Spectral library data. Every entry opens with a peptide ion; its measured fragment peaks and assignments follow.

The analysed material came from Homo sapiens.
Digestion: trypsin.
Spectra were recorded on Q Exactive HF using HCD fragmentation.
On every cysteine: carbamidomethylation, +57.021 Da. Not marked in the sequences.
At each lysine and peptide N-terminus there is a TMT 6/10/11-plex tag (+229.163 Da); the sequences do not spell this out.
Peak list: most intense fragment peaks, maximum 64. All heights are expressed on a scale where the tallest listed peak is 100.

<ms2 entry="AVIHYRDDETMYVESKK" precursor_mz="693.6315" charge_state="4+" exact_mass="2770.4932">
<mz_values>110.072 120.081 136.076 173.150 175.119 176.160 186.153 188.160 209.308 230.170 230.177 248.181 273.212 301.207 325.713 372.281 376.276 384.297 386.206 393.235 400.276 410.786 460.226 475.308 476.783 494.282 513.360 524.842 534.296 542.809 564.330 591.809 595.331 600.322 606.373 623.325 650.419 656.330 661.918 663.437 664.843 665.450 671.893 697.849 706.861 711.401 715.367 766.891 771.428 771.926 780.888 792.484 820.565 862.418 862.919 871.796 891.550 949.608 1042.510 1048.678 1164.699 1199.639 1220.623 1229.128</mz_values>
<intensity_values>45 8 25 8 5 9 6 9 6 100 23 9 8 24 13 6 30 8 6 6 37 18 5 7 5 7 48 6 6 10 8 8 15 28 8 23 20 6 43 7 6 6 8 6 5 6 6 5 5 6 9 6 8 6 8 15 6 11 6 8 13 5 6 14</intensity_values>
<ann>"immonium H" "" "immonium Y" "" "" "" "" "" "" "intact tag" "" "" "a1" "b1" "b4(2+)" "a2" "y1" "" "" "" "b2" "y3(2+)" "" "y4(2+)" "b6-17(2+)" "" "b3" "y5(2+)" "b7-17(2+)" "b7(2+)" "" "b8-17(2+)" "" "b8(2+)" "y6(2+)" "" "b4" "b9-17(2+)" "" "" "b9(2+)" "" "y7(2+)" "" "b10-17(2+)" "" "b10(2+)" "" "" "" "b11(2+)" "" "y3" "b12(2+)" "b12(2+) isotope" "" "" "y4" "" "y5" "" "b8" "" ""</ann>
</ms2>
Match confidence: very strong

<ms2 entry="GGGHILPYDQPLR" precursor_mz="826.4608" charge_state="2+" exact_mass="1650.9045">
<mz_values>110.072 115.087 116.071 136.076 138.055 158.092 173.150 175.119 176.160 183.149 188.160 208.108 209.290 209.295 211.144 230.170 230.176 233.128 248.181 252.109 261.123 269.650 271.177 287.192 288.203 326.193 339.203 344.213 345.197 361.239 368.229 373.239 376.150 376.276 384.296 385.256 393.177 401.235 435.272 478.278 481.349 494.304 495.304 496.288 504.209 510.299 513.314 538.294 607.338 617.294 623.383 628.341 651.377 736.466 764.461 871.431 888.457 1001.540 1114.625 1139.605 1422.747 1477.764 1493.787 1494.784</mz_values>
<intensity_values>15 6 6 4 7 9 4 35 4 13 7 8 6 7 10 43 6 10 17 4 5 13 7 5 4 10 5 13 6 5 20 8 21 11 4 17 9 21 4 9 4 11 34 28 13 55 71 100 4 4 34 5 66 10 43 5 35 14 7 11 6 5 13 24</intensity_values>
<ann>"immonium H" "" "" "immonium Y" "" "y1-17" "" "y1" "" "int. LP-28" "" "" "" "" "int. LP" "intact tag" "" "int. PY-28" "" "int. GGH" "int. PY" "" "y2-17" "b1" "y2" "" "int. QPL" "b2" "" "" "y3-17" "a3" "int. PYD" "" "" "y3" "" "b3" "" "" "" "" "y4-18" "y4-17" "int. PYDQ" "a4" "y4" "b4" "" "" "a5" "y5" "b5" "a6" "b6" "y7-17" "y7" "y8" "y9" "b9" "" "" "" ""</ann>
</ms2>
Match confidence: very strong

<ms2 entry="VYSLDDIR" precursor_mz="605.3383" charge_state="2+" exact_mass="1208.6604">
<mz_values>110.072 112.087 115.087 116.071 120.081 136.076 156.113 157.108 158.092 173.128 173.150 175.119 176.166 183.113 186.153 201.123 208.693 208.699 223.108 228.171 229.118 229.155 229.167 230.170 230.177 251.102 253.166 270.192 271.176 288.203 301.207 301.243 316.150 329.238 344.145 376.276 386.205 403.230 429.266 431.177 464.307 479.214 492.302 551.340 558.346 561.325 579.335 594.240 619.345 629.383 651.322 664.422 692.419 718.373 722.357 807.445 823.408 850.488 881.436 922.473 980.504 1037.530 1051.542 1055.548</mz_values>
<intensity_values>2 3 3 4 2 6 9 1 10 2 3 49 1 2 4 6 4 2 1 2 2 3 1 40 10 3 3 2 11 100 2 15 2 18 3 4 1 8 2 2 2 1 11 2 1 3 13 1 2 1 2 2 2 2 1 11 1 2 4 20 1 1 2 9</intensity_values>
<ann>"" "immonium R-17" "" "" "" "immonium Y" "" "y1-18" "y1-17" "int. SL-28" "" "y1" "" "int. SL-18" "" "int. SL" "" "" "int. YS-28" "" "int. LD" "" "" "intact tag" "" "int. YS" "" "y2-18" "y2-17" "y2" "" "a1" "int. SLD" "b1" "int. LDD" "" "y3-17" "y3" "" "int. SLDD" "a2" "int. YSLD" "b2" "a3" "" "b3-18" "b3" "" "" "" "" "a4" "b4" "y6" "" "b5" "" "" "y7" "b6" "" "" "" ""</ann>
</ms2>
Match confidence: very strong

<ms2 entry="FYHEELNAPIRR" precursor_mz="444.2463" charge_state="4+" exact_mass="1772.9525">
<mz_values>110.072 112.087 115.087 116.071 120.081 133.061 136.076 141.066 157.109 158.092 173.150 175.119 183.149 197.129 202.082 215.139 228.134 230.170 230.177 231.098 241.082 259.092 262.669 267.109 271.182 306.701 314.194 325.187 339.167 339.184 343.253 349.244 350.219 359.028 359.240 363.722 367.245 376.276 377.239 384.296 385.256 403.705 420.264 427.278 441.318 457.298 468.226 484.786 512.307 524.330 529.319 540.302 541.356 549.307 554.402 595.367 642.402 643.347 649.366 677.362 701.388 709.410 733.433 770.408</mz_values>
<intensity_values>100 7 3 3 17 4 21 3 3 8 4 38 5 4 5 8 5 43 7 7 4 8 3 3 5 4 4 8 3 9 3 19 3 7 8 4 4 5 50 7 5 6 6 5 13 3 8 5 20 15 14 43 4 6 6 5 4 4 3 4 3 6 5 3</intensity_values>
<ann>"immonium H" "immonium R-17" "" "" "immonium F" "" "immonium Y" "" "y1-18" "y1-17" "" "y1" "" "" "" "" "int. LN" "intact tag" "" "int. EE-28" "int. EE-18" "int. EE" "y4-17(2+)" "int. HE" "y4(2+)" "y5(2+)" "y2-17" "" "" "b3(2+)" "" "a1" "" "" "" "y6(2+)" "int. PIR" "" "b1" "" "" "b4(2+)" "y7(2+)" "y3-17" "" "" "b5(2+)" "y8(2+)" "a2" "y4-17" "" "b2" "y4" "y9(2+)" "" "y5-17" "" "" "a3" "b3" "" "y6-17" "" ""</ann>
</ms2>
Match confidence: very strong